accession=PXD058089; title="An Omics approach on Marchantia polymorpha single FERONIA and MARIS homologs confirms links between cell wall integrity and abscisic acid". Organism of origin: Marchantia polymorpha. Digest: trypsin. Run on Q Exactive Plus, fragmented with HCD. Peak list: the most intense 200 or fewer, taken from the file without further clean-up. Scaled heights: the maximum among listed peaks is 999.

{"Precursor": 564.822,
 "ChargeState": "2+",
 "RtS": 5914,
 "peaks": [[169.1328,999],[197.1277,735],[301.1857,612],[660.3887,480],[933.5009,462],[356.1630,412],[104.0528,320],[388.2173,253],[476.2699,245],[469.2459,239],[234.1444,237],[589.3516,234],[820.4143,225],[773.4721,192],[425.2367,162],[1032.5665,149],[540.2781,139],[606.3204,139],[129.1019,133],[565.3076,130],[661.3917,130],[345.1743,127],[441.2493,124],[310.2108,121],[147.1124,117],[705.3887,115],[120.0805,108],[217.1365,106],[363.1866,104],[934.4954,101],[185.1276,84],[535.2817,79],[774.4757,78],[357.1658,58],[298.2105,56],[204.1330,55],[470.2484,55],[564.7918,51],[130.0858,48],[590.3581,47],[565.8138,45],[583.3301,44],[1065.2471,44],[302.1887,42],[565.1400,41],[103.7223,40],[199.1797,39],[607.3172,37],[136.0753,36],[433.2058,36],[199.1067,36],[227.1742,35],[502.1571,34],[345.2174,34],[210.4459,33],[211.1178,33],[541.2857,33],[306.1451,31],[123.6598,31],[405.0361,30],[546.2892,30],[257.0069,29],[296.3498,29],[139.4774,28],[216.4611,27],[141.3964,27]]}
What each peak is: 104.0528 = immonium M | 129.1019 = y1-H2O | 130.0858 = y1-NH3 | 147.1124 = y1 | 185.1276 = int. LA | 197.1277 = a2 | 199.1797 = int. IL-CO | 227.1742 = int. IL | 234.1444 = y2 | 298.2105 = int. LAI | 345.1743 = y3-H2O | 356.1630 = b3 | 357.1658 = b3 iso1 | 363.1866 = y3 | 441.2493 = a4 | 469.2459 = b4 | 470.2484 = b4 iso1 | 476.2699 = y4 | 540.2781 = b5 | 541.2857 = b5 iso1 | 589.3516 = y5 | 590.3581 = y5 iso1 | 660.3887 = y6 | 661.3917 = y6 iso1 | 773.4721 = y7 | 774.4757 = y7 iso1
Match: [Gln->pyro-Glu]-QLMLAILESK
Match confidence: 0.99
Formula: C51H89N11O15S
Monoisotopic mass: 1127.6260 Da
Explained intensity: 49%
Bonds covered: 7 of 9
Species: Marchantia polymorpha
Observed mass: 1127.629 Da
Residues whose order the peaks leave open: Q1-M3